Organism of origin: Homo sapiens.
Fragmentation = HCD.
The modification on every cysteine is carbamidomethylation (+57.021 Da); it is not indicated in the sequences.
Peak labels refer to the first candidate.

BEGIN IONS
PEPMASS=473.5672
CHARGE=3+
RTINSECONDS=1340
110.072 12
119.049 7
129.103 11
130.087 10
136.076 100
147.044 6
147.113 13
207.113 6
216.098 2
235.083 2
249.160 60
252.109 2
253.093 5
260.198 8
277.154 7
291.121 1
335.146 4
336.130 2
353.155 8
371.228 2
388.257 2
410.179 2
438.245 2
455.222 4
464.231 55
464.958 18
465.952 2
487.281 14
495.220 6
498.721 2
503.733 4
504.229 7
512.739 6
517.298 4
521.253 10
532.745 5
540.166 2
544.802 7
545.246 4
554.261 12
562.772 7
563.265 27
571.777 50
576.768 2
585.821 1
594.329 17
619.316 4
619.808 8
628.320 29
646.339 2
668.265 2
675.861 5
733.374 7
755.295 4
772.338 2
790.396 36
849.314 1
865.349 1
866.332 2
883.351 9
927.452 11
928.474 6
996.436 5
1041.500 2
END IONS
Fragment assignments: 147.113 is y1; 260.198 is y2; 388.257 is y3; 517.298 is y4; 646.339 is y5; 733.374 is y6; 790.396 is y7; 927.452 is y8; 464.231 is y8^2+; 1041.500 is y9; 521.253 is y9^2+; 571.777 is y10^2+; 628.320 is y11^2+; 277.154 is b2; 129.103 is y1-H2O; 130.087 is y1-NH3; 371.228 is y3-NH3; 455.222 is y8-H2O^2+; 512.739 is y9-NH3^2+; 562.772 is y10-H2O^2+; 563.265 is y10-NH3^2+; 619.316 is y11-H2O^2+; 619.808 is y11-NH3^2+; 249.160 is a2; 216.098 is int TN; 252.109 is int NH; 335.146 is int TNH-H2O; 353.155 is int TNH; 410.179 is int TNHG; 110.072 is immonium H; 136.076 is immonium Y
Shortlist: {"YITNHGSEEQIK": "near certain"}
Mods: none; Formula: C61H95N17O22; Monoisotopic mass: 1417.6838 Da; Organism: Homo sapiens; Order not shown by the fragments: none